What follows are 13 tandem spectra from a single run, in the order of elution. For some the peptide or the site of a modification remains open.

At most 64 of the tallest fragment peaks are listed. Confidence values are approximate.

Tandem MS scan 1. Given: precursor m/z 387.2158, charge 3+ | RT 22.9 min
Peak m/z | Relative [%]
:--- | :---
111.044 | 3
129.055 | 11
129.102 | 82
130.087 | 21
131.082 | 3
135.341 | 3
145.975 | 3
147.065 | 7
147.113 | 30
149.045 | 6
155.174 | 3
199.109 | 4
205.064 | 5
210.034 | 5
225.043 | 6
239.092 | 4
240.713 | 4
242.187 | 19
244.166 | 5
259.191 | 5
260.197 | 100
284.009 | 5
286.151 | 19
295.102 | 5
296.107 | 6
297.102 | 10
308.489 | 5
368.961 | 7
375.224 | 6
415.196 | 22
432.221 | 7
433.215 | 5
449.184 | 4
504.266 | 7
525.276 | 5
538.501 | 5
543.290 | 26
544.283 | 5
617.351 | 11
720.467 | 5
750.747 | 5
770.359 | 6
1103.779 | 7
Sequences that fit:
- REEKLEDLK (prob. 0.99)
Modifications: none; Mass error: +1.0 ppm; Stretches of unproven order: R1-E2
Assigned peaks: 147.11 (y1 +K) | 260.20 (y2 +L) | 375.22 (y3 +D) | 504.27 (y4 +E) | 617.35 (y5 +L) | 286.15 (b2 +RE) | 415.20 (b3 +E) | 543.29 (b4 +K) | 129.10 (y1-18) | 130.09 (y1-17) | 242.19 (y2-18) | 525.28 (b4-18)

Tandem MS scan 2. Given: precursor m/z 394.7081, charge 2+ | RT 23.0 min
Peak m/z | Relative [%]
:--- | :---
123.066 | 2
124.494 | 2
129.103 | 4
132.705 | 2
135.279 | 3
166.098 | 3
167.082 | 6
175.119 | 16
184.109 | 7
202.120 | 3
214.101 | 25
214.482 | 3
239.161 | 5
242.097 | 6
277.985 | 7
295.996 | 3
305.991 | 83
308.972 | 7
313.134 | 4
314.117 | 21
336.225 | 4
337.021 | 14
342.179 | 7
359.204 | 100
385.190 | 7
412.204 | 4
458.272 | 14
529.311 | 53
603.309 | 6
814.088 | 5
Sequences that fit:
- QMAVPSR (prob. 0.99)
Modifications: none; Mass error: +0.7 ppm; Stretches of unproven order: Q1-M2, P5-S6
Assigned peaks: 175.12 (y1 +R) | 359.20 (y3 +PS) | 458.27 (y4 +V) | 529.31 (y5 +A) | 342.18 (y3-17) | 242.10 (b2-18) | 313.13 (b3-18) | 314.12 (b3-17) | 412.20 (b4-18)

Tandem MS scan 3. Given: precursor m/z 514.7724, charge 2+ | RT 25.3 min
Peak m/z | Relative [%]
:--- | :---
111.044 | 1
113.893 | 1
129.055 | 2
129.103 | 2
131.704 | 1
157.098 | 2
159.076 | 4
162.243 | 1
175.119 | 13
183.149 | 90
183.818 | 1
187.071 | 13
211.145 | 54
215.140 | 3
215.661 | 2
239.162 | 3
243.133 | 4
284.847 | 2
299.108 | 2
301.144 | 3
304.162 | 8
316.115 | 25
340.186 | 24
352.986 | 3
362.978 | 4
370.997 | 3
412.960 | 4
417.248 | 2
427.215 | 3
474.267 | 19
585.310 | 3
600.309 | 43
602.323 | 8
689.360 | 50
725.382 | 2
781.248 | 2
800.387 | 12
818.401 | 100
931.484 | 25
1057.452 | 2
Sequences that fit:
- PLESQGIER (prob. 0.99)
Modifications: none; Mass error: +0.4 ppm; Stretches of unproven order: none
Assigned peaks: 175.12 (y1 +R) | 304.16 (y2 +E) | 417.25 (y3 +I) | 474.27 (y4 +G) | 602.32 (y5 +Q) | 689.36 (y6 +S) | 818.40 (y7 +E) | 931.48 (y8 +L) | 211.15 (b2 +PL) | 340.19 (b3 +E) | 427.22 (b4 +S) | 725.38 (b7 +QGI) | 800.39 (y7-18) | 183.15 (a2) | 215.14 (LE-28 internal) | 243.13 (LE internal)

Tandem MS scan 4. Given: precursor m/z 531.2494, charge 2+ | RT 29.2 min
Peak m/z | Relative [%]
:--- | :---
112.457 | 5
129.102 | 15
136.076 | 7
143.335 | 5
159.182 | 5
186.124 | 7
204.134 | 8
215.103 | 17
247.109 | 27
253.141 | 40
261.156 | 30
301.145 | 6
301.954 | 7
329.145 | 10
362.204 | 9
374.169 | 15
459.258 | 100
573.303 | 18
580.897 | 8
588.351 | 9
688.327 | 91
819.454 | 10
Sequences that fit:
- (pyro)-QYVDNPTGGK (prob. 0.99)
Modifications: cyclisation to pyroglutamate on the N-terminus; Mass error: +1.6 ppm; Stretches of unproven order: Q1-V3, G9-K10
Assigned peaks: 204.13 (y2 +GK) | 261.16 (y3 +G) | 362.20 (y4 +T) | 459.26 (y5 +P) | 573.30 (y6 +N) | 688.33 (y7 +D) | 374.17 (b3 +(pyro)-QYV) | 129.10 (y1-18) | 186.12 (y2-18) | 247.11 (a2) | 215.10 (VD internal) | 329.15 (VDN internal) | 136.08 (Imm-Y)

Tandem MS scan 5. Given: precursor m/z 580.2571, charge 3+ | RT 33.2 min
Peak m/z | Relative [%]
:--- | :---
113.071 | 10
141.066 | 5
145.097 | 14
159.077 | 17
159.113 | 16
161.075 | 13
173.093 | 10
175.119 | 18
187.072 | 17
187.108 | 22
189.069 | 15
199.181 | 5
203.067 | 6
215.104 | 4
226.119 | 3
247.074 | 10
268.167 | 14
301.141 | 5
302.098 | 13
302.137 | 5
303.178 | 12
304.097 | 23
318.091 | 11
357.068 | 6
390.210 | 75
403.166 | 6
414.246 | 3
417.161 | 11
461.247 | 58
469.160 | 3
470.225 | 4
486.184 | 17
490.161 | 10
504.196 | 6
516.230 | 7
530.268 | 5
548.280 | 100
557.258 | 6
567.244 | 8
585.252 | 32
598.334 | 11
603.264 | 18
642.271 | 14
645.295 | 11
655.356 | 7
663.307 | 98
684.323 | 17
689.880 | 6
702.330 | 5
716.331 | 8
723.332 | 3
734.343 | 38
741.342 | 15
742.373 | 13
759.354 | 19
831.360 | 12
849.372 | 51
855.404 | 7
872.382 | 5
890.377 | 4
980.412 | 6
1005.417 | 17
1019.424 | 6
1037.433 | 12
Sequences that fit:
- VSVSDDVGMDADSASQR (prob. 0.99)
Modifications: none; Mass error: +1.1 ppm; Stretches of unproven order: V1-S2, V3-D6
Assigned peaks: 175.12 (y1 +R) | 303.18 (y2 +Q) | 390.21 (y3 +S) | 461.25 (y4 +A) | 548.28 (y5 +S) | 663.31 (y6 +D) | 734.34 (y7 +A) | 849.37 (y8 +D) | 980.41 (y9 +M) | 1037.43 (y10 +G) | 187.11 (b2 +VS) | 603.26 (b6) | 702.33 (b7 +V) | 759.35 (b8 +G) | 1005.42 (b10 +MD) | 530.27 (y5-18) | 645.30 (y6-18) | 716.33 (y7-18) | 831.36 (y8-18) | 1019.42 (y10-18) | 268.17 (b3-18) | 470.23 (b5-18) | 585.25 (b6-18) | 684.32 (b7-18) | 741.34 (b8-18) | 872.38 (b9-18) | 159.11 (a2) | 141.07 (SA-18 internal) | 159.08 (SA internal) | 161.08 (GM-28 internal) | 187.07 (DA internal) | 189.07 (GM internal) | 203.07 (SD internal) | 215.10 (DV internal) | 247.07 (MD internal) | 302.10 (DAD internal) | 302.14 (VSD internal) | 304.10 (GMD internal) | 318.09 (SDD internal) | 403.17 (DVGM internal) | 417.16 (VSDD internal)

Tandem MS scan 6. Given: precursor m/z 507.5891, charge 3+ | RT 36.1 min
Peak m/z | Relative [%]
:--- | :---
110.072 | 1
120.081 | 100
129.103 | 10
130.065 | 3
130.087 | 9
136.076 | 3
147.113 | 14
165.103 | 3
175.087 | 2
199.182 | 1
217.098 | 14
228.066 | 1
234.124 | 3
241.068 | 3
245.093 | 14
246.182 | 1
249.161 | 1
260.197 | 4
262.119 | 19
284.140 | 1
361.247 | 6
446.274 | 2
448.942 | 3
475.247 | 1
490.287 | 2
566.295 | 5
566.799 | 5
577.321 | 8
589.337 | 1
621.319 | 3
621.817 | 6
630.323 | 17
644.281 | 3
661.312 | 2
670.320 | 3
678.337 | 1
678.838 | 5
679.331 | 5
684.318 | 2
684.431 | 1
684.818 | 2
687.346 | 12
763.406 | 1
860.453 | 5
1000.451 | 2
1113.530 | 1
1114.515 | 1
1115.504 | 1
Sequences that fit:
- FNQN(deam)RPWSETIK (prob. 0.80)
- FNQ(deam)NRPWSETIK (prob. 0.15)
Assigned peaks (first sequence): 147.11 (y1 +K) | 260.20 (y2 +I) | 361.25 (y3 +T) | 490.29 (y4 +E) | 577.32 (y5 +S) | 763.41 (y6 +W) | 860.45 (y7 +P) | 566.30 (y9^2+ +N(deam)R) | 630.32 (y10^2+ +Q) | 687.35 (y11^2+ +N) | 262.12 (b2 +FN) | 661.31 (b5 +QN(deam)R) | 129.10 (y1-18) | 130.09 (y1-17) | 621.32 (y10-18^2+) | 678.34 (y11-18^2+) | 678.84 (y11-17^2+) | 245.09 (b2-17) | 644.28 (b5-17) | 234.12 (a2) | 284.14 (PW internal) | 120.08 (Imm-F) | 566.80 (y9^2+ isotope)

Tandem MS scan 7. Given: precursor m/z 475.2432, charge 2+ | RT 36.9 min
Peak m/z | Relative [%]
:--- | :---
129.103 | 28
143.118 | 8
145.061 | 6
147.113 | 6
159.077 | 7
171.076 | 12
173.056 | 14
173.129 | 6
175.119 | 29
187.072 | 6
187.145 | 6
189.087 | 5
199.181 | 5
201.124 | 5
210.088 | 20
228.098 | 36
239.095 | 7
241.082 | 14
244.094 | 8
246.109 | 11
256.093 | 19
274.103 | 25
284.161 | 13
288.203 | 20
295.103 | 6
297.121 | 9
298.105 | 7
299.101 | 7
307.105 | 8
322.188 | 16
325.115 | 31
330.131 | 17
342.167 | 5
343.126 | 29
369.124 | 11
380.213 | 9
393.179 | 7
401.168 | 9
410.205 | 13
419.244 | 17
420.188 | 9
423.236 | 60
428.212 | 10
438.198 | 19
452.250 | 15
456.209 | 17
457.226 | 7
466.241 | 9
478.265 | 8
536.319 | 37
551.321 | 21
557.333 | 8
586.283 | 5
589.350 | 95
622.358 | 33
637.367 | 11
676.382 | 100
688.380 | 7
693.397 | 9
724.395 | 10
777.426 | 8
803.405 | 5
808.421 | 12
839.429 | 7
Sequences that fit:
- DGTSLGMLR (prob. 0.99)
Modifications: none; Mass error: +2.1 ppm; Stretches of unproven order: D1-G2, L5-G6
Assigned peaks: 175.12 (y1 +R) | 288.20 (y2 +L) | 419.24 (y3 +M) | 589.35 (y5 +LG) | 676.38 (y6 +S) | 777.43 (y7 +T) | 173.06 (b2 +DG) | 274.10 (b3 +T) | 380.21 (y7-18^2+) | 256.09 (b3-18) | 343.13 (b4-18) | 456.21 (b5-18) | 145.06 (a2) | 246.11 (a3) | 466.24 (parent-18^2+)

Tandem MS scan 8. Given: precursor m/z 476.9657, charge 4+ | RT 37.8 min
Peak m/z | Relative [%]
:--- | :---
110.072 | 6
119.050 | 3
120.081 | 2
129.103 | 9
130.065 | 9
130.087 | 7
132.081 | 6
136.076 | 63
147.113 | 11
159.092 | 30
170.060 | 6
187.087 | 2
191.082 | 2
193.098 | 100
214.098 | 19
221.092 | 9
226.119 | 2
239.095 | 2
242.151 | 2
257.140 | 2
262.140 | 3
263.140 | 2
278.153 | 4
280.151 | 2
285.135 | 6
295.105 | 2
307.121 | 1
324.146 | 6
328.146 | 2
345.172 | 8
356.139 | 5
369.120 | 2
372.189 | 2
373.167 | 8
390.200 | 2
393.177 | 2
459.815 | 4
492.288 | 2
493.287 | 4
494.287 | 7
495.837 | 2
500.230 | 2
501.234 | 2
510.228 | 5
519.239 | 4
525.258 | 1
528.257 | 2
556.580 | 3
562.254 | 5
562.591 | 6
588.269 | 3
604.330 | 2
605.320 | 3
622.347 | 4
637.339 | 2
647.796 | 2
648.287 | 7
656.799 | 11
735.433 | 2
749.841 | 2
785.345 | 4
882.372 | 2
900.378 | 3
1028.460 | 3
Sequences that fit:
- GYWWHFKDHEEQDK (prob. 0.99)
Modifications: none; Mass error: +3.1 ppm; Stretches of unproven order: G1-Y2
Assigned peaks: 147.11 (y1 +K) | 262.14 (y2 +D) | 390.20 (y3 +Q) | 519.24 (y4 +E) | 648.29 (y5 +E) | 785.35 (y6 +H) | 393.18 (y6^2+) | 900.38 (y7 +D) | 1028.46 (y8 +K) | 588.27 (y9^2+ +F) | 656.80 (y10^2+ +H) | 749.84 (y11^2+ +W) | 500.23 (y11^3+) | 562.25 (y12^3+ +W) | 221.09 (b2 +GY) | 129.10 (y1-18) | 130.09 (y1-17) | 372.19 (y3-18) | 373.17 (y3-17) | 187.09 (y3-17^2+) | 501.23 (y4-18) | 882.37 (y7-18) | 647.80 (y10-18^2+) | 193.10 (a2) | 257.14 (HF-28 internal) | 285.14 (HF internal) | 324.15 (WH internal) | 510.23 (WWH internal) | 528.26 (HFKD internal) | 110.07 (Imm-H) | 120.08 (Imm-F) | 136.08 (Imm-Y) | 159.09 (Imm-W) | 562.59 (y12^3+ isotope)

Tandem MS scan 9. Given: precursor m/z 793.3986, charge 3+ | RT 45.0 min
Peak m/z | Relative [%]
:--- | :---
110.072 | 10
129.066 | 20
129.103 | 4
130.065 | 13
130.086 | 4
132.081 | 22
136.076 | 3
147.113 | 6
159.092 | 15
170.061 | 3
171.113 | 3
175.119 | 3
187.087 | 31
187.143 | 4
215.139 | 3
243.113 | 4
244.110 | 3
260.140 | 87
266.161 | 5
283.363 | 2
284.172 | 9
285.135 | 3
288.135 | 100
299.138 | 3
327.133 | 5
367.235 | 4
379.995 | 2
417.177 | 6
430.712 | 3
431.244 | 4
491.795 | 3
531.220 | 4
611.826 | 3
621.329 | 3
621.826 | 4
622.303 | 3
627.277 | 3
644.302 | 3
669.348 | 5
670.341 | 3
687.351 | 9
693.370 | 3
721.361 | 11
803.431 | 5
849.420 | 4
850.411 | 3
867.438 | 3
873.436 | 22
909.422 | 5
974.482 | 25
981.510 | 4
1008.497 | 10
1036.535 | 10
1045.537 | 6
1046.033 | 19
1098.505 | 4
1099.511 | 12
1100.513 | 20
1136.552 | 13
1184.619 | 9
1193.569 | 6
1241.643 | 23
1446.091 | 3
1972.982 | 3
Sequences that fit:
- TWENIQHVQGPLTWQQFHK isolated at M+1 (prob. 0.90)
Modifications: none; Stretches of unproven order: T1-W2, P11-L12
Assigned peaks: 147.11 (y1 +K) | 284.17 (y2 +H) | 431.24 (y3 +F) | 687.35 (y5 +QQ) | 873.44 (y6 +W) | 974.48 (y7 +T) | 1184.62 (y9 +PL) | 1241.64 (y10 +G) | 621.33 (y10^2+) | 803.43 (y13^2+ +HVQ) | 867.44 (y14^2+ +Q) | 1045.54 (y17^2+ +ENI) | 288.14 (b2 +TW) | 417.18 (b3 +E) | 531.22 (b4 +N) | 644.30 (b5 +I) | 909.42 (b7 +QH) | 1008.50 (b8 +V) | 1136.55 (b9 +Q) | 1193.57 (b10 +G) | 129.10 (y1-18) | 130.09 (y1-17) | 266.16 (y2-18) | 670.34 (y5-17) | 1036.54 (y17-18^2+) | 627.28 (b5-17) | 260.14 (a2) | 187.14 (LT-28 internal) | 215.14 (LT internal) | 285.14 (FH internal) | 110.07 (Imm-H) | 159.09 (Imm-W) | 621.83 (y10^2+ isotope) | 1046.03 (y17^2+ isotope)

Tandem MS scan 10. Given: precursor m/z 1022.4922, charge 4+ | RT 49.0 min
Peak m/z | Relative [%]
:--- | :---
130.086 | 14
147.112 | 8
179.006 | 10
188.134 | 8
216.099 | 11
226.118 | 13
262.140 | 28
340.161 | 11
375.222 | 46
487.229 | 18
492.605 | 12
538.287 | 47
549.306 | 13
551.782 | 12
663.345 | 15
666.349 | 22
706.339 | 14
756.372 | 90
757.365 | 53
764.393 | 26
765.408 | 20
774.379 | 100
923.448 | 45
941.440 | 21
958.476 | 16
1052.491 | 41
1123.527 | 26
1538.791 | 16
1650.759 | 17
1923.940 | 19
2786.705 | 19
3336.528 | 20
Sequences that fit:
- TPQNFSVPSPGPLNTPVNPSSVMSPAGSSQAEEQQYLDK isolated at M+1 (prob. 0.90)
Modifications: none; Stretches of unproven order: T1-V7, P8-S24, P25-Q30, E33-Q34
Assigned peaks: 147.11 (y1 +K) | 262.14 (y2 +D) | 375.22 (y3 +L) | 538.29 (y4 +Y) | 666.35 (y5 +Q) | 923.45 (y7 +EQ) | 1052.49 (y8 +E) | 1123.53 (y9 +A) | 1650.76 (y15) | 774.38 (b7) | 130.09 (y1-17) | 756.37 (b7-18) | 941.44 (b9-17) | 216.10 (NT internal) | 226.12 (PQ internal) | 340.16 (PQN internal) | 487.23 (PQNF internal) | 549.31 (PSPGPL internal)

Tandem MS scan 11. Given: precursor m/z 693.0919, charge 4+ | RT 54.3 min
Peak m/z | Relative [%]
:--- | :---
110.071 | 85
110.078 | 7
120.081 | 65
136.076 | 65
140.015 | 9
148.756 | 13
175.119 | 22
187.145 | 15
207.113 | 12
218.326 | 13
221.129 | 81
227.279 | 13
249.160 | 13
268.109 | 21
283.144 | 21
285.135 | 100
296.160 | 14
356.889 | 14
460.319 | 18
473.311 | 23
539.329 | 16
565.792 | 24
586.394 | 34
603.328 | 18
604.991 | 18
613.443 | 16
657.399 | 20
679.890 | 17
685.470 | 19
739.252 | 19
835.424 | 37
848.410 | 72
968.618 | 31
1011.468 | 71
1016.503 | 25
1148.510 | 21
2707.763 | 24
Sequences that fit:
- FHDRPVTYLYNTLHYYEMHLR isolated at M+1 (prob. 0.90)
Modifications: none; Stretches of unproven order: F1-H2, D3-Y8, L9-H14, Y16-L20
Assigned peaks: 175.12 (y1 +R) | 848.41 (y6) | 1011.47 (y7 +Y) | 285.14 (b2 +FH) | 1016.50 (b8) | 835.42 (b7-18) | 110.07 (Imm-H) | 120.08 (Imm-F) | 136.08 (Imm-Y)

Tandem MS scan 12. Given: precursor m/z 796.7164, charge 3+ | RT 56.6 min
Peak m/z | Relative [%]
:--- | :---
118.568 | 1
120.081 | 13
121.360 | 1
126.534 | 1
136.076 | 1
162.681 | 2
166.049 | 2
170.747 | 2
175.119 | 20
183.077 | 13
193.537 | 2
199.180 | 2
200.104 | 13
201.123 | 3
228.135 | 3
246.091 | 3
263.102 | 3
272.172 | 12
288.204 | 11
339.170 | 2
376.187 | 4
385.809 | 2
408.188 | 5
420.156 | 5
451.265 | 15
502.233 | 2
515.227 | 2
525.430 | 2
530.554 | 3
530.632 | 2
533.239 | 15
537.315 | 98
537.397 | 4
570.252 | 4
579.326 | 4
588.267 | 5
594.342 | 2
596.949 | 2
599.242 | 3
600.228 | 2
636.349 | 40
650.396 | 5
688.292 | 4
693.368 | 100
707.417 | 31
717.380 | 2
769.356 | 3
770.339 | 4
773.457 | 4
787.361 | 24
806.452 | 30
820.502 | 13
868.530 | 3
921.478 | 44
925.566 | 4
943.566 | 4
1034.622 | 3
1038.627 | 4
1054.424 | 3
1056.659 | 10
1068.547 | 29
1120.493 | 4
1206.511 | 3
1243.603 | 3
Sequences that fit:
- AQSSQDAVSSMNLFDLGGQYLR isolated at M+1 (prob. 0.90)
Modifications: none; Stretches of unproven order: A1-Q2, S3-Q5, D6-A7, S9-N12
Assigned peaks: 175.12 (y1 +R) | 288.20 (y2 +L) | 451.27 (y3 +Y) | 579.33 (y4 +Q) | 636.35 (y5 +G) | 693.37 (y6 +G) | 806.45 (y7 +L) | 921.48 (y8 +D) | 1068.55 (y9 +F) | 200.10 (b2 +AQ) | 502.23 (b5 +SSQ) | 688.29 (b7 +DA) | 787.36 (b8 +V) | 1206.51 (b12) | 183.08 (b2-17) | 599.24 (b6-18) | 600.23 (b6-17) | 769.36 (b8-18) | 770.34 (b8-17) | 228.14 (NL internal) | 246.09 (MN internal) | 263.10 (FD internal) | 376.19 (LFD internal) | 420.16 (SSMN internal) | 120.08 (Imm-F) | 136.08 (Imm-Y)

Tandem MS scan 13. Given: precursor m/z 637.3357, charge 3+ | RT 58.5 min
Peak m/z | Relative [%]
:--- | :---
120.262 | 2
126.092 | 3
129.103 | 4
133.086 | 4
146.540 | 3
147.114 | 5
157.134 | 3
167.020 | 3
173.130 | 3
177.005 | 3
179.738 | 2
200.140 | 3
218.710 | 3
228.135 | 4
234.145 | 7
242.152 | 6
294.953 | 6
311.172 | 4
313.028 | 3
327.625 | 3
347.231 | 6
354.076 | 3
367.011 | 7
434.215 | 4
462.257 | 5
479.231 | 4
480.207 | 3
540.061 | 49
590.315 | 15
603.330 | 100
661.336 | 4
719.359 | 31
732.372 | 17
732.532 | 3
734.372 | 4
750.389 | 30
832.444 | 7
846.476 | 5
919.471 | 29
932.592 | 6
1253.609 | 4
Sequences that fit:
- (ac)-TKMYLALQSLEQDLSK (prob. 0.99)
Modifications: acetylation on the N-terminus; Mass error: -0.7 ppm; Stretches of unproven order: T1-A6, L7-Q8
Assigned peaks: 147.11 (y1 +K) | 234.15 (y2 +S) | 347.23 (y3 +L) | 462.26 (y4 +D) | 590.32 (y5 +Q) | 719.36 (y6 +E) | 832.44 (y7 +L) | 919.47 (y8 +S) | 750.39 (b6) | 129.10 (y1-18) | 661.34 (b5-18) | 732.37 (b6-18) | 479.23 (MYLA internal)

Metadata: Sample organism: Homo sapiens. The peptides come from proteins digested with trypsin. Spectra were acquired by HCD fragmentation.